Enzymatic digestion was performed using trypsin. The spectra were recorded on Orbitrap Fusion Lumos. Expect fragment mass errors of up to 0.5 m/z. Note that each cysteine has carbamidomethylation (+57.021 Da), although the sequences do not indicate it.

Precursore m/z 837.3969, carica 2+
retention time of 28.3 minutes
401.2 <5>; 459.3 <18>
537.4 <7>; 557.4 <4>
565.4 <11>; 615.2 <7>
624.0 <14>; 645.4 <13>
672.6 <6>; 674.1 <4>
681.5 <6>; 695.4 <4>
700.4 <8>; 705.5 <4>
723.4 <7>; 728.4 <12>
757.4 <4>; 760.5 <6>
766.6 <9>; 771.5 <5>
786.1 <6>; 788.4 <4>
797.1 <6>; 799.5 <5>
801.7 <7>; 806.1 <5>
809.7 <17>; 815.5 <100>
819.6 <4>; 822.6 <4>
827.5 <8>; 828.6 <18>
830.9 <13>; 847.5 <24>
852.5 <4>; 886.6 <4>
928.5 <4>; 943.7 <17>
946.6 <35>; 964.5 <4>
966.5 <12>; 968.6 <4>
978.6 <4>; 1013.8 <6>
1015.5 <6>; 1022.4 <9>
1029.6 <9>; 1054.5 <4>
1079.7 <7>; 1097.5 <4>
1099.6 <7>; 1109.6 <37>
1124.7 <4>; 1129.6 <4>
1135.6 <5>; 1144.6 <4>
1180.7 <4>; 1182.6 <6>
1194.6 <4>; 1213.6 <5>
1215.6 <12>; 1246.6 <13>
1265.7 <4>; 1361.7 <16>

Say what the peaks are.
459.3 y5 | 645.4 y7 | 760.5 y8 | 847.5 y9 | 946.6 y10 | 1109.6 y11 | 1246.6 y12 | 624.0 y12++ | 1361.7 y13 | 681.5 y13++ | 766.6 y15++ | 565.4 b6 | 728.4 b7 | 827.5 b8 | 1029.6 b10 | 1215.6 b12 | 557.4 y6-NH3 | 928.5 y10-H2O | 537.4 a6 | 700.4 a7 | 799.5 a8 | 828.6 p-H2O++

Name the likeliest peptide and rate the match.
AAGIDHYVSDADGIGGR (confidence 0.99)

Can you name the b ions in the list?
b6, b7, b8, b10 and b12.

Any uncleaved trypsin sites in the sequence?
The peptide contains none.

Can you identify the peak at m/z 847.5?
It is y9 at m/z 847.5: the last 9 residues (SDADGIGGR), charge 1+.

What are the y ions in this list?
y5, y7, y8, y9, y10, y11, y12, y13 and y15.